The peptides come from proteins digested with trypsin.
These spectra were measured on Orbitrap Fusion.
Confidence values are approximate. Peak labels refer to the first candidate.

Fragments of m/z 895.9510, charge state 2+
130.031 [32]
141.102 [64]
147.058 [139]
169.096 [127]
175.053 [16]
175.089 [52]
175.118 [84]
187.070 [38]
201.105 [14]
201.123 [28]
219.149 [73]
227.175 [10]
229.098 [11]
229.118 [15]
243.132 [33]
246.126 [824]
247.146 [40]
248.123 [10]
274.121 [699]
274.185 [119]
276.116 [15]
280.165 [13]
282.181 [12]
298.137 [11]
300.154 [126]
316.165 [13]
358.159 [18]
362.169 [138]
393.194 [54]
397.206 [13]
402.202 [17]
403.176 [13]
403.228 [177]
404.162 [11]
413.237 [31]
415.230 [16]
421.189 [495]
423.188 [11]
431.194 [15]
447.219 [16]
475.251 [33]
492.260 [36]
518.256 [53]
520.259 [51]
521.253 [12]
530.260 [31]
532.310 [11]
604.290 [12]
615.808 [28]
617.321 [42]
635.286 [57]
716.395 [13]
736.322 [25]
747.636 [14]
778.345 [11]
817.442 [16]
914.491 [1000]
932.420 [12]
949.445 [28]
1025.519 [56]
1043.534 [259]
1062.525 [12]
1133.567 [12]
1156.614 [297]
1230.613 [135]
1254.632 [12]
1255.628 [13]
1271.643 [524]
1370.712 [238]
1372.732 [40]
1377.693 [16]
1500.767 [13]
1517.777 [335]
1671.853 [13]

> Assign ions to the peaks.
{"y1 +R": 175.118, "y2 +V": 274.185, "y3 +E": 403.228, "y4 +D": 518.256, "y5 +V": 617.321, "y6 +V": 716.395, "y7 +T": 817.442, "y8 +P": 914.491, "y9 +E": 1043.534, "y10 +L": 1156.614, "y11 +D": 1271.643, "y12 +V": 1370.712, "y13 +F": 1517.777, "b2 +C(cam)L": 274.121, "b3 +F": 421.189, "b4 +V": 520.259, "b5 +D": 635.286, "y9-H2O": 1025.519, "b3-H2O": 403.176, "b11-H2O": 1255.628, "a2": 246.126, "a3": 393.194, "a4": 492.260, "int. TV": 201.123, "int. DL": 229.118, "int. LE": 243.132, "int. DLE": 358.159, "int. FVD": 362.169, "int. LFVD": 475.251}

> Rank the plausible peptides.
C(cam)LFVDLEPTVVDEVR
P(correct): 0.99